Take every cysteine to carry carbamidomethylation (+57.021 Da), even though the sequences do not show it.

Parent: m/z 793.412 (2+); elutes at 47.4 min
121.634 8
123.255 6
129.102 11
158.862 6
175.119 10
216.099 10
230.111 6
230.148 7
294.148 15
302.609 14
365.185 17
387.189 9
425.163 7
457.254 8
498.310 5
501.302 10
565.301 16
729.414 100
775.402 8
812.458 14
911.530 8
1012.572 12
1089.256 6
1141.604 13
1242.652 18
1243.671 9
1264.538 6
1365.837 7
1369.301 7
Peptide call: SQQTETVELLNPAR (confidence 99%)
Share of listed intensity explained: 25%; Cleavages seen: 8 of 13; Species: Aspergillus brasiliensis; Stretches of unproven order: S1-Q2, E8-L10, N11-A13
Fragment ions: y1 at 175.119, b2 at 216.099, y4 at 457.254, y7 at 812.458, y8 at 911.530, y9 at 1012.572, y10 at 1141.604, y11 at 1242.652

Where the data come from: The sample originates from Aspergillus brasiliensis CBS 101740. The sample: strain: CBS 101740; material: conidia; treatment: untreated control; dose: 0 J/cm2. Enzyme: trypsin. Measured on Q Exactive HF.